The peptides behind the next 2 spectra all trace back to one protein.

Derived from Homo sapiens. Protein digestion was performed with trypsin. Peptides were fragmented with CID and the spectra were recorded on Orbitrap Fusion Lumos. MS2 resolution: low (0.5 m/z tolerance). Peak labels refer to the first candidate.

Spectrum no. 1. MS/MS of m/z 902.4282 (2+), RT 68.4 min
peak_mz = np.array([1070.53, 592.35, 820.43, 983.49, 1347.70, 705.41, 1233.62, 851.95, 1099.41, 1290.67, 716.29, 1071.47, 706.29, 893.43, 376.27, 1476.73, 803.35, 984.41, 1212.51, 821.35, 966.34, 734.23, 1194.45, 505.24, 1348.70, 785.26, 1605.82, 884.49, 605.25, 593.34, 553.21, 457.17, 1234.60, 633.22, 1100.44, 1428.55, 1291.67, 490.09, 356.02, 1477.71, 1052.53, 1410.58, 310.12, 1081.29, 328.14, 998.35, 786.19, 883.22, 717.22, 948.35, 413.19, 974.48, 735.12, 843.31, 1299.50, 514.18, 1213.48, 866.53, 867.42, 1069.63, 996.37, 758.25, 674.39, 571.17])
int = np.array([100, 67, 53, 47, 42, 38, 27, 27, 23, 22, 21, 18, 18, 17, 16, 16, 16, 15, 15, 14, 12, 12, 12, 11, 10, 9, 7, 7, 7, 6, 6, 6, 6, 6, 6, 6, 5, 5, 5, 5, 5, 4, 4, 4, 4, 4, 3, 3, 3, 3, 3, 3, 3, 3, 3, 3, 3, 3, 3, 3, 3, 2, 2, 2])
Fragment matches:
310.12	b3-H2O
328.14	b3
376.27	y1
457.17	b4
505.24	y2
514.18	b5
553.21	b6-H2O
571.17	b6
592.35	y3
593.34	y3 13C
674.39	y10++
705.41	y4
706.29	y4 13C
716.29	b7-H2O
717.22	b7-H2O 13C
734.23	b7
735.12	b7 13C
803.35	b8-H2O or y12++
820.43	y5
821.35	b8
851.95	y13++
893.43	p-H2O++
966.34	b9-H2O
983.49	y6
984.41	b9
1052.53	y7-H2O
1070.53	y7
1071.47	y7 13C
1099.41	b10
1100.44	b10 13C
1194.45	b11-H2O
1212.51	b11
1213.48	b11 13C
1233.62	y8
1234.60	y8 13C
1290.67	y9
1291.67	y9 13C
1299.50	b12
1347.70	y10
1348.70	y10 13C
1410.58	b13-H2O
1428.55	b13
1476.73	y11
1477.71	y11 13C
1605.82	y12
Ranking:
  TPEEGGYSYDISEK(+229.16)	very strong, 99%

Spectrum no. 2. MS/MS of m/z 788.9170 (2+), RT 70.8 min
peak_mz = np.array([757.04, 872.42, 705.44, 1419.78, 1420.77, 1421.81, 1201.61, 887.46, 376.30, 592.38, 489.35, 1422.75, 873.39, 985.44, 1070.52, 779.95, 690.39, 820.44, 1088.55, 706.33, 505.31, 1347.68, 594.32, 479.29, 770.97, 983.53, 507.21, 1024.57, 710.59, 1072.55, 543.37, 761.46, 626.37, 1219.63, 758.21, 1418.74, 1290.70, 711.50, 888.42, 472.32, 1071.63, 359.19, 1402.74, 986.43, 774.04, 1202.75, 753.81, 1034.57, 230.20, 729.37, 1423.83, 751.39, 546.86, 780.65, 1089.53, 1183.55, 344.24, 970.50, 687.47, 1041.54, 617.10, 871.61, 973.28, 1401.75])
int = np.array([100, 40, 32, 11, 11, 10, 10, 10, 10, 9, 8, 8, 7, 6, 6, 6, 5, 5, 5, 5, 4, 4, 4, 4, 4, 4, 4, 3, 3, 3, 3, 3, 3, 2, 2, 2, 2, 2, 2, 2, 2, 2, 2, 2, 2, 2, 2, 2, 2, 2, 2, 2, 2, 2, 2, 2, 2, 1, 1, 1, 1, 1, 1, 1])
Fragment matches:
344.24	b2
359.19	y1-NH3
376.30	y1
479.29	a3
489.35	b3-H2O
505.31	y2
507.21	b3
592.38	y3
594.32	b4
705.44	y4
706.33	y4 13C
779.95	p-H2O++
820.44	y5
872.42	b6
873.39	b6 13C
983.53	y6
985.44	b7
986.43	b7 13C
1070.52	y7
1071.63	y7 13C
1072.55	b8
1183.55	b9-H2O
1201.61	b9
1202.75	b9 13C
1290.70	y9
Ranking:
  (+229.16)-GGYSYDISEK(+229.16)	very strong, 99%

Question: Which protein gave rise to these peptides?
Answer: Microtubule-associated protein 1B (MAP1B, P46821).